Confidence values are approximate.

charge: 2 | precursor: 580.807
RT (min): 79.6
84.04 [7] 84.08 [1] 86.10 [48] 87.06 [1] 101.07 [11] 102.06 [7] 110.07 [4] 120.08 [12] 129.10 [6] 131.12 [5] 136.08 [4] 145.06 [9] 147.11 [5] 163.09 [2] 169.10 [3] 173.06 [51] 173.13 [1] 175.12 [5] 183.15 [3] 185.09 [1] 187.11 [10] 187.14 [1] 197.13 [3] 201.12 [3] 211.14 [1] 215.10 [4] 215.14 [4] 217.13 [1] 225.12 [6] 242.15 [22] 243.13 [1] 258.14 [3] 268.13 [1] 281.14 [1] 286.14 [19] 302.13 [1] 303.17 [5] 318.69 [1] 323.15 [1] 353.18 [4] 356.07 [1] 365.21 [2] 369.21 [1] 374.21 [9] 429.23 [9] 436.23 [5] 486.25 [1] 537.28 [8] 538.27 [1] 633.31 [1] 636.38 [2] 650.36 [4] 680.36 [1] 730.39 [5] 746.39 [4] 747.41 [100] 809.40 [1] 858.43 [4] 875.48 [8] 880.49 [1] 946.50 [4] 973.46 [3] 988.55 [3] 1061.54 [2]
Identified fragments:
* 747.41 = y6
* 173.06 = b1
* 86.10 = L/I immonium
* 242.15 = int. LQ
* 286.14 = b2
* 120.08 = F immonium
* 101.07 = Q immonium
* 429.23 = y7-H2O 2+
* 374.21 = y6 2+
* 145.06 = a1
* 537.28 = y4
* 875.48 = y7
* 102.06 = E immonium
* 84.04 = E-H2O immonium
* 175.12 = y1
* 436.23 = y3
* 730.39 = y6-NH3
* 215.14 = int. LT
* 650.36 = y5
* 858.43 = y7-NH3
* 183.15 = int. PL-CO
* 988.55 = y8
* 197.13 = int. LT-H2O
* 258.14 = a2
* 365.21 = y6-H2O 2+
* 187.14 = int. LT-CO
* 211.14 = int. PL
* 268.13 = b2-H2O
* 87.06 = N immonium
First choice: (carb)-ELQPLTFNR [99%]
Mods: carbamylation on the N-terminus
Elemental formula: C51H81N15O16
Order not fixed by the main ion series: F7-N8

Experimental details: The sample was obtained from Homo sapiens. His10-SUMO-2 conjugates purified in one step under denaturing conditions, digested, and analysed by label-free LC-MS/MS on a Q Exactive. Sample details: strain: U2OS; treatment: hydroxyurea; time: 24 h; extract: His10-SUMO-2 conjugate purification (denaturing). Digest: trypsin. The method of fragmentation was HCD.